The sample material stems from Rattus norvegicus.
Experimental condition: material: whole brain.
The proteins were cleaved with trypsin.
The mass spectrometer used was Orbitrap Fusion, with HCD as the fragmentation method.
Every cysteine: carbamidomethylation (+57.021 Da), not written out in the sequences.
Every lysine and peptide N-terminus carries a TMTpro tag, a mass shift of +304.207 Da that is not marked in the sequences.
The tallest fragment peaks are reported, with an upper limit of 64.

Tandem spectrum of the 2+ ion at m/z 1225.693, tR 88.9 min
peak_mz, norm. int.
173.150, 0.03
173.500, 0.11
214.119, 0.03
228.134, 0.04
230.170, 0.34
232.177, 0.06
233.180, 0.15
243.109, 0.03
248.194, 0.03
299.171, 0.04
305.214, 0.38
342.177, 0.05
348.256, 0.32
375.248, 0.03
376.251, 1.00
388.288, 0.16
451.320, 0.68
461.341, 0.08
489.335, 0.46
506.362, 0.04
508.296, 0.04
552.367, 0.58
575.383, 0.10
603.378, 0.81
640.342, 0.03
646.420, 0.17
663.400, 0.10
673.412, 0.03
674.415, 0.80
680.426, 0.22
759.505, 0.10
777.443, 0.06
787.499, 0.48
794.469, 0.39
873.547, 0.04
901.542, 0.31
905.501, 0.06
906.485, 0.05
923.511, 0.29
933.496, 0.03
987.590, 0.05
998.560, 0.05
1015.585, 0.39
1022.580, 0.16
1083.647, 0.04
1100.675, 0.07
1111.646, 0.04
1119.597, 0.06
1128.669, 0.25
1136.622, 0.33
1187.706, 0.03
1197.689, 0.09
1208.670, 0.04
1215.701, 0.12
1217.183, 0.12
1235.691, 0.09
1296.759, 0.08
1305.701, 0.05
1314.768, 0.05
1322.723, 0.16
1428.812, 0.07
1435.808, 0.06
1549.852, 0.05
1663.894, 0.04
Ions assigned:
451.32 y1
552.37 y2
680.43 y3
794.47 y4
923.51 y5
1022.58 y6
1136.62 y7
1235.69 y8
1322.72 y9
1435.81 y10
1549.85 y11
1663.89 y12
376.25 b1
489.34 b2
603.38 b3
674.42 b4
787.50 b5
901.54 b6
1015.59 b7
1128.67 b8
1215.70 b9
1314.77 b10
1428.81 b11
663.40 y3-NH3
777.44 y4-NH3
905.50 y5-H2O
906.49 y5-NH3
1119.60 y7-NH3
1305.70 y9-NH3
998.56 b7-NH3
1111.65 b8-NH3
1197.69 b9-H2O
1296.76 b10-H2O
348.26 a1
461.34 a2
575.38 a3
646.42 a4
759.51 a5
873.55 a6
987.59 a7
1100.68 a8
1187.71 a9
1217.18 prec-NH3 2+
214.12 VN internal
228.13 LN internal
243.11 NQ internal
299.17 LNA internal
342.18 LNN internal
305.21 intact tag
Top candidate: ALNALNNLSVNVENQTK (almost certain, 99%)
Calculated monoisotopic mass: 2449.3786 Da
Share of listed intensity explained: 90%
Backbone bonds with an ion: 16 of 16
Precursor neutral mass: 2449.371 Da